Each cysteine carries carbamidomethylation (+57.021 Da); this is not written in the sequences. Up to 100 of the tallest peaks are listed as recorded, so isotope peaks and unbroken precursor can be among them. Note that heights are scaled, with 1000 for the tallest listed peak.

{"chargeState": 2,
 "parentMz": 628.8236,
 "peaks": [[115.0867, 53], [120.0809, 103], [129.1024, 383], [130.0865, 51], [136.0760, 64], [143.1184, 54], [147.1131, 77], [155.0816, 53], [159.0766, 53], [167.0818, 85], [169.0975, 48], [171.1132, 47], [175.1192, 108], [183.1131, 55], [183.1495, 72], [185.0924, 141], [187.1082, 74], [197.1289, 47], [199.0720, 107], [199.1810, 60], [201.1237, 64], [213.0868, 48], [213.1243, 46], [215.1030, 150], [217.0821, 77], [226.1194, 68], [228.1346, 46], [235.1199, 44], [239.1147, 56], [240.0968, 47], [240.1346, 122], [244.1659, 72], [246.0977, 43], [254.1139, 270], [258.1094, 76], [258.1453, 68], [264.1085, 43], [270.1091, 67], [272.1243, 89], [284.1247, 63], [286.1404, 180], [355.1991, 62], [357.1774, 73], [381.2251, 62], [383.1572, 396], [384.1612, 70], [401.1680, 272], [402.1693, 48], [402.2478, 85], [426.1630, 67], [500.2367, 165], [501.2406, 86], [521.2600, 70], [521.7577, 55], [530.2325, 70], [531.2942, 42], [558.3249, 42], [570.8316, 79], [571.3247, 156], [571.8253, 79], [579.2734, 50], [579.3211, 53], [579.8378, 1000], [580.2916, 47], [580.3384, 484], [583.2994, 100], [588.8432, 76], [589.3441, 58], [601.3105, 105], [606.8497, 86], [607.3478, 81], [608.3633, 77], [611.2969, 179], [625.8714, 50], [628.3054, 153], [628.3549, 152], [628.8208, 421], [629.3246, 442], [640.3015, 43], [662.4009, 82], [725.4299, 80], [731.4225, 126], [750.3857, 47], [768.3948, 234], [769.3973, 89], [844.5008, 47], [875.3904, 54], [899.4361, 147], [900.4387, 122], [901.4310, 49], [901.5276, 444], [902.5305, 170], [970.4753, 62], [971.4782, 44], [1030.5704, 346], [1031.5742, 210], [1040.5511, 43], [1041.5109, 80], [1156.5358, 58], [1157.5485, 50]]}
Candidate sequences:
1. KEGLS(+79.97)FLGGLR | 0.99
Modifications: phosphorylation on S5; Formula: C53H90N15O18P
Annotated peaks: 120.08 = imm F | 175.12 = y1 | 228.13 = LGG internal | 240.13 = b2-H2O | 258.15 = b2 | 402.25 = y4 | 579.84 = prec-H3PO4++ | 580.34 = prec-H3PO4++ isotope | 628.82 = prec++ | 629.32 = prec++ isotope | 662.40 = y6 | 731.42 = y7-H3PO4 | 844.50 = y8-H3PO4 | 901.53 = y9-H3PO4 | 902.53 = y9-H3PO4 isotope | 1030.57 = y10-H3PO4 | 1031.57 = y10-H3PO4 isotope

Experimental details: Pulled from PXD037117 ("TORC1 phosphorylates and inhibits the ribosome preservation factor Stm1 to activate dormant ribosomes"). Species listed for the study: Saccharomyces cerevisiae and Homo sapiens. The study asks how TORC1 controls dormant ribosomes held by the preservation factor Stm1 under rapamycin or nitrogen starvation, and whether TORC1 phosphorylates Stm1 on re-feeding; the mammalian ortholog SERBP1 is also studied. Experimental condition: extract: phosphopeptides (Fe(III)-IMAC enrichment). The mass spectrometer used for acquisition was Orbitrap Fusion Lumos.